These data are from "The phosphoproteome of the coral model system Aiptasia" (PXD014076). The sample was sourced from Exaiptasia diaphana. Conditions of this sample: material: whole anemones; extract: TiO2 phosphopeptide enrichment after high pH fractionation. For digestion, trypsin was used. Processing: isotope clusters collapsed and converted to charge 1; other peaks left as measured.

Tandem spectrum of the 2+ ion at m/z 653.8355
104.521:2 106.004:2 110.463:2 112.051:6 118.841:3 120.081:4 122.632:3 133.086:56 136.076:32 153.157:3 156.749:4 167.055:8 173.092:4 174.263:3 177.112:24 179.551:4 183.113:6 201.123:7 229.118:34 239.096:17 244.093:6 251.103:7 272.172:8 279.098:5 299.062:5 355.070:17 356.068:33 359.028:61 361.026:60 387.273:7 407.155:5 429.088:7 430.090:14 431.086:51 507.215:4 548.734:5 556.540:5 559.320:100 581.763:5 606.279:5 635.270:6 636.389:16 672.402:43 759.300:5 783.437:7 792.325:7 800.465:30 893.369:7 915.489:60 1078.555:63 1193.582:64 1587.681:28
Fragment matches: y3 +VLR = 387.27, y5 +GD = 559.32, y6 +I = 672.40, y7 +Q = 800.47, y8 +D = 915.49, y9 +Y = 1078.56, y10 +D = 1193.58, b2 +ID = 229.12, b4 +YD = 507.22, b5 +Q = 635.27, y7-17 = 783.44, a2 = 201.12, internal DQ = 244.09, internal DY-28 = 251.10, internal DY = 279.10, internal YDQ = 407.16, immonium Y = 136.08
Best match: IDYDQIGDVLR (secure)
Mods: none; Formula: C57H91N15O20; Calculated monoisotopic mass: 1305.6565 Da; Precursor mass error: -0.0 ppm; Explained intensity: 49%; Bonds covered: 7 of 10; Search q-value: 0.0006; Species: Exaiptasia diaphana; Order taken from the database: G7-D8, V9-R11